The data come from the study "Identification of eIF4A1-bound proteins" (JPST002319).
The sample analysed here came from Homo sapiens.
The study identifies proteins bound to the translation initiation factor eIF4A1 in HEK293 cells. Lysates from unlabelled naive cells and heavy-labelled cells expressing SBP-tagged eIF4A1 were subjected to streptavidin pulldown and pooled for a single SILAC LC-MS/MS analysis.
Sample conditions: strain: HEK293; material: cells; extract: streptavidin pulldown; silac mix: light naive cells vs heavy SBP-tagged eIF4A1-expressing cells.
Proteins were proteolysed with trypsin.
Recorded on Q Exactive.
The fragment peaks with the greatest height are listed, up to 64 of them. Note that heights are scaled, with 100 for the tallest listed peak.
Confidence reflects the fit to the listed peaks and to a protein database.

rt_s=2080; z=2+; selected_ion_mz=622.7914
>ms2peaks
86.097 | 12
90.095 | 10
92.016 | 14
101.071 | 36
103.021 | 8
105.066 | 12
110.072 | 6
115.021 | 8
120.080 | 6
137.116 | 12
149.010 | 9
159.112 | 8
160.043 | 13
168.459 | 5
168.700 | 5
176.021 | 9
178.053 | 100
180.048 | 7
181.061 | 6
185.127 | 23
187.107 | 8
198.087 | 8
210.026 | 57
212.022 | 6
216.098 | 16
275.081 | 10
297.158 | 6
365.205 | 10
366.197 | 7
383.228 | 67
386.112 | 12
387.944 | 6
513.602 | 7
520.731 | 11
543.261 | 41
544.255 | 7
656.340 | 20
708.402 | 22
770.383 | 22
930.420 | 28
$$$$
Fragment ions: y_1 +R(+10) (185.13); y_3 +PT (383.23); y_4 +C(cam) (543.26); y_5 +L (656.34); y_6 +N (770.38); y_7 +C(cam) (930.42); b_2 +VS (187.11); y_3-NH3 (366.20); y_8-H2O^2 (520.73); b_3-H2O (297.16); a_2 (159.11); imm. L/I (86.10); imm. Q (101.07)
Match: VSQC(cam)NLC(cam)PTR(+10) (confidence 0.99)
Formula: C42[13C]6H83N13[15N]4O17S2 | Intensity explained: 43% | Bond coverage: 7 of 9 | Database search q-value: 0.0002 | From protein: SPATS2-like protein (SPATS2L, Q9NUQ6) | Species: Homo sapiens | Stretches of unproven order: V1-S2, P8-T9